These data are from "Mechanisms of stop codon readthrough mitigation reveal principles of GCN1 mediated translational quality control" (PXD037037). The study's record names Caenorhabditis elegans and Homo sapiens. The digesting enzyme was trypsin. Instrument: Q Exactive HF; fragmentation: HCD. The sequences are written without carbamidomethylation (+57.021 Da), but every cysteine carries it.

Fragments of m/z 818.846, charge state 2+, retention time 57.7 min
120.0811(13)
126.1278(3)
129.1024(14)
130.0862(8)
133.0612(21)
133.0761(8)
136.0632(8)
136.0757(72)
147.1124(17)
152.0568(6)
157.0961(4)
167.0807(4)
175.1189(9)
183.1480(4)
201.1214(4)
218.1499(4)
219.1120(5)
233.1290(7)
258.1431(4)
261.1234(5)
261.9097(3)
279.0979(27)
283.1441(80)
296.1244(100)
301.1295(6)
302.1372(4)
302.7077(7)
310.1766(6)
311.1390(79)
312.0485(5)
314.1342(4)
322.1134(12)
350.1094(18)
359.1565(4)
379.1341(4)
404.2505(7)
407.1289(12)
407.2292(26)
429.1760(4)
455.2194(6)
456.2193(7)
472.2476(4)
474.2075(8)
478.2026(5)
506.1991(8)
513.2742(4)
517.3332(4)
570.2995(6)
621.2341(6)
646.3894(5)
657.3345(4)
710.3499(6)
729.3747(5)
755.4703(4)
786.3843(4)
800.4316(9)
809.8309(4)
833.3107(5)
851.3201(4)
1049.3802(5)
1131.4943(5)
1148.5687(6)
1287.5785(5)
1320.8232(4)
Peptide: DN(-nh3)HGVDTEESYPYK (more likely than not)
Precursor neutral mass: 1635.677 Da
Annotated peaks:
ion	m/z
y1-H2O	129.1024
y1-NH3	130.0862
Y immonium	136.0757
y1	147.1124
y2	310.1766
a3	322.1134
b3	350.1094
a4	379.1341
b4	407.1289
y3	407.2292
a5	478.2026
b5	506.1991
y4	570.2995
b6	621.2341
y5	657.3345
precursor-H2O(2+)	809.8309
b8-H2O	833.3107
b8	851.3201
b10-H2O	1049.3802
y9	1131.4943
y11	1287.5785